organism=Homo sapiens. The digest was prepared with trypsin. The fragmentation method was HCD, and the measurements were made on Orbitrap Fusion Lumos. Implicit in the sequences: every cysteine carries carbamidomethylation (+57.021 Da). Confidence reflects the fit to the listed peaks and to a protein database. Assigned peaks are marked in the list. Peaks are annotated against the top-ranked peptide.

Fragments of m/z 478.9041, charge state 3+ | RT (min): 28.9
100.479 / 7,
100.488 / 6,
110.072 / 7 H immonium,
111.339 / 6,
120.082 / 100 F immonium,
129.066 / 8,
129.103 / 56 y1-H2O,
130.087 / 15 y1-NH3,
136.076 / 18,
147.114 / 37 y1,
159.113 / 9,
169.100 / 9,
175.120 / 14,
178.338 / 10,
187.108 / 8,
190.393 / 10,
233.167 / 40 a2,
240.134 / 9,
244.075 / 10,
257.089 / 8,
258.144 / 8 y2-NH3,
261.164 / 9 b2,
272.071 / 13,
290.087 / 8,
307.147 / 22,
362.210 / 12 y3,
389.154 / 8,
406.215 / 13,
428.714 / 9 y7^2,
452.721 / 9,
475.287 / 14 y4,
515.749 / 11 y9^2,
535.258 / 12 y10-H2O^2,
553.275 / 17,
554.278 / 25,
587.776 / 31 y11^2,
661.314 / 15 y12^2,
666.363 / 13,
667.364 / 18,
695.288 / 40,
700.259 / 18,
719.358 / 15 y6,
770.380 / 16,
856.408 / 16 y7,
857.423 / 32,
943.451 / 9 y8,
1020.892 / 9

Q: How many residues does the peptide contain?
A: 13 residues in total.

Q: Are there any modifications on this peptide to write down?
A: Yep: deamidation on Q8.

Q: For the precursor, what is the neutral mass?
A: That works out to 1433.690 Da: (m/z − 1.00728) × 3.

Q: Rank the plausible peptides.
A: IFSGSSHQ(deam)DLSQK, very likely

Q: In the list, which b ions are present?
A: b2.

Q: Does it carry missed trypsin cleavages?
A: Zero.